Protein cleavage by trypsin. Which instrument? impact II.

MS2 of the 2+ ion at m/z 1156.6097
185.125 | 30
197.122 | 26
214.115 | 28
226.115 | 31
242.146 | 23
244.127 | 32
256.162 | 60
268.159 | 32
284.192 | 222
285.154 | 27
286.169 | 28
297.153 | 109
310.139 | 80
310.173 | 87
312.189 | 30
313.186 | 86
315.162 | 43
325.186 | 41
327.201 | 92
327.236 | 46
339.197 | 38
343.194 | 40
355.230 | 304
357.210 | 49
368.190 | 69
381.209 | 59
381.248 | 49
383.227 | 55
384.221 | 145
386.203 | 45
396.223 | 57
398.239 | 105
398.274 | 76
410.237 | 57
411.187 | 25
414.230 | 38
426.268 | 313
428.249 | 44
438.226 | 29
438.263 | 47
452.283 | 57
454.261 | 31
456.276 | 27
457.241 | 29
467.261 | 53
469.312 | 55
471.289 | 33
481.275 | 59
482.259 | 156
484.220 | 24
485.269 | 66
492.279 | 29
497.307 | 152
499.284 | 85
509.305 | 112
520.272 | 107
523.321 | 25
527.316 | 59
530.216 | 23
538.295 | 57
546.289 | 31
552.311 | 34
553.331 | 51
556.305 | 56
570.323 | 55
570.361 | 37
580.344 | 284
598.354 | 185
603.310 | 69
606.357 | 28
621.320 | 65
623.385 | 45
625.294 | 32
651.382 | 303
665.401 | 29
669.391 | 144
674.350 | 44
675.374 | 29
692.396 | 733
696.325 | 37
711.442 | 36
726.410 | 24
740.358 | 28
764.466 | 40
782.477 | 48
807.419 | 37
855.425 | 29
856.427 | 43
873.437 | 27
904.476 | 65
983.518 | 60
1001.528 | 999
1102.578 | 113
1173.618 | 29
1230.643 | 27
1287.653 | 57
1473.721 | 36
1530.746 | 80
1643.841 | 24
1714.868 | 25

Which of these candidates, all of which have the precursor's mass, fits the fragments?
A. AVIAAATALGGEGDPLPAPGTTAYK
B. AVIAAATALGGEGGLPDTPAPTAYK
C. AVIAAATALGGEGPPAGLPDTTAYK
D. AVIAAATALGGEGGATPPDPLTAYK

AVIAAATALGGEGGATPPDPLTAYK, labeled D. Matched b and y ion counts: 16 for A, 17 for B, 16 for C and 22 for D.

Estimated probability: 99%
Identified fragments: 244.127 (int. AAT) | 284.192 (b3) | 310.139 (int. PPD) | 310.173 (y2) | 312.189 (int. PLT) | 327.201 (int. IAAA) | 327.236 (a4) | 343.194 (int. TALG) | 355.230 (b4) | 357.210 (int. ATAL) | 381.209 (y3) | 383.227 (int. PLTA) | 398.274 (a5) | 411.187 (int. TPPD) | 426.268 (b5) | 469.312 (a6) | 482.259 (y4) | 497.307 (b6) | 520.272 (int. PPDPL) | 546.289 (int. PLTAY) | 570.361 (a7) | 580.344 (b7-H2O) | 598.354 (b7) | 621.320 (int. PPDPLT) | 651.382 (b8-H2O) | 669.391 (b8) | 675.374 (y6-NH3) | 692.396 (y6) | 764.466 (b9-H2O) | 782.477 (b9) | 807.419 (y7) | 904.476 (y8) | 983.518 (y9-H2O) | 1001.528 (y9) | 1102.578 (y10) | 1173.618 (y11) | 1230.643 (y12) | 1287.653 (y13) | 1473.721 (y15) | 1530.746 (y16) | 1643.841 (y17) | 1714.868 (y18)